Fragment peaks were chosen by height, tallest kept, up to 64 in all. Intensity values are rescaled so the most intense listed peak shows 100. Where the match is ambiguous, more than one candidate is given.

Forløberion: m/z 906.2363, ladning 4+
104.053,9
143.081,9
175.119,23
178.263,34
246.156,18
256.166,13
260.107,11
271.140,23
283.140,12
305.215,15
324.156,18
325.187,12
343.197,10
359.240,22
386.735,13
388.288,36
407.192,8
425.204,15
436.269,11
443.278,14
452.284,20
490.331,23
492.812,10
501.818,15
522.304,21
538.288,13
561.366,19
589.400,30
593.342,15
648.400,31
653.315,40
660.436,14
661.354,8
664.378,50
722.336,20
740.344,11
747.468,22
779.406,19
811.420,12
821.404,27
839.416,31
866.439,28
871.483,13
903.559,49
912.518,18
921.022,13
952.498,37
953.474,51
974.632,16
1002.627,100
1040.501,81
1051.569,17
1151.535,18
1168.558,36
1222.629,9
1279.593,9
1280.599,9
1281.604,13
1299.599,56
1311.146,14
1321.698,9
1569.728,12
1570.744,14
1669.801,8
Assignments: 175.119 y1, 246.156 y2, 359.240 y3, 522.304 y4, 593.342 y5, 664.378 y6, 779.406 y7, 866.439 y8, 953.474 y9, 1040.501 y10, 1168.558 y11, 1299.599 y12, 1569.728 y15, 143.081 b2, 256.166 b3, 343.197 b4, 903.559 b7, 452.284 b7++, 1002.627 b8, 501.818 b8++, 871.483 b15++, 921.022 b16++, 1151.535 y11-NH3, 325.187 b4-H2O, 443.278 b7-H2O++, 492.812 b8-H2O++, 974.632 a8, 260.107 int MQ, 271.140 int VGN, 324.156 int PPE, 425.204 int PPET, 490.331 int GK[+304.2071], 538.288 int PPETI, 561.366 int AGK[+304.2071], 589.400 int GK[+304.2071]V, 648.400 int SAGK[+304.2071], 653.315 int PPETID, 660.436 int AGK[+304.2071]V, 104.053 imm(M), 305.215 intact tag, 1570.744 y15 M+1
Best candidate: AALSAGK[+304.2071]VPPETIDSVIVGNVMQSSSDAAYLAR - 0.99
PTMs: a TMTpro tag on K7
Molecular formula: C151[13C]7H262N40[15N]2O52S
Monoisotopic mass: 3620.9045 Da
Mass error: +3.2 ppm
Backbone bonds with an ion: 20 of 32
Organism: Mus musculus
Stretches of unproven order: A5-K7, P9-S15, I17-V18, G19-V21

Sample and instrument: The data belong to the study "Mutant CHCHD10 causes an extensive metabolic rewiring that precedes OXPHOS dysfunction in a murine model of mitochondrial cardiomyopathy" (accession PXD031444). The material is from Mus musculus. The sample: material: heart. Digestion protease: trypsin. The instrument in this experiment was Orbitrap Fusion Lumos; ions were fragmented by HCD.